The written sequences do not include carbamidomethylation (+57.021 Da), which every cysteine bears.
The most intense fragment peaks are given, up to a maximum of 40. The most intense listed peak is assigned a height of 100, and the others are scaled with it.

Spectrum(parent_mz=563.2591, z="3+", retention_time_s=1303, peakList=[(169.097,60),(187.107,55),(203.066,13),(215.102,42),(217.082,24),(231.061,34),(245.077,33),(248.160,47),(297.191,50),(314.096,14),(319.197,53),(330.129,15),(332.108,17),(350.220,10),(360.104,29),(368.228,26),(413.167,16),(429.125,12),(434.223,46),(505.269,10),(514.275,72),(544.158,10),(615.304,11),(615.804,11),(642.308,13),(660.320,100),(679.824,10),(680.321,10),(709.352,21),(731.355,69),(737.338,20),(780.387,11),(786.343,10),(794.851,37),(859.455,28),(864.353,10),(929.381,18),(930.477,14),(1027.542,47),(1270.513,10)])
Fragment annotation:
248.160 → y2 +TK
319.197 → y3 +A
434.223 → y4 +N[Deamidated]
660.320 → y6 +PE
731.355 → y7 +A
859.455 → y8 +K
1027.542 → y10 +PA
514.275 → y10²⁺
615.304 → y12²⁺ +SD
679.824 → y13²⁺ +E
737.338 → y14²⁺ +D
794.851 → y15²⁺ +D
215.102 → b2 +VD
330.129 → b3 +D
642.308 → y6-H2O
505.269 → y10-H2O²⁺
786.343 → y15-NH3²⁺
187.107 → a2
169.097 → internal PA
203.066 → internal SD
217.082 → internal ES
231.061 → internal DD
245.077 → internal DE
297.191 → internal PAK
314.096 → internal DES-H2O
332.108 → internal DES
360.104 → internal DDE
368.228 → internal PAKA
413.167 → internal APEN[Deamidated]
615.804 → y12²⁺+i
680.321 → y13²⁺+i
Top hit: VDDESDPAKAPEN[Deamidated]ATK (0.99)
Chemical formula: C69H110N18O31; Intensity explained: 90%; Source protein: Extracellular ligand-binding receptor (Rmet_1226, Q1LP14); Residues: 82-97; Measured neutral mass: 1686.755 Da; Order not shown by the fragments: S5-D6, P7-A8, P11-E12, T15-K16

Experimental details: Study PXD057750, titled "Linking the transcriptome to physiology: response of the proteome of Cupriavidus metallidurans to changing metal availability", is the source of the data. Biological source: Cupriavidus metallidurans CH34. Sample conditions: medium: Tris-buffered mineral salt medium with sodium gluconate. The proteins underwent trypsin digestion. The spectra come from Orbitrap Exploris 480, and fragmentation was by HCD.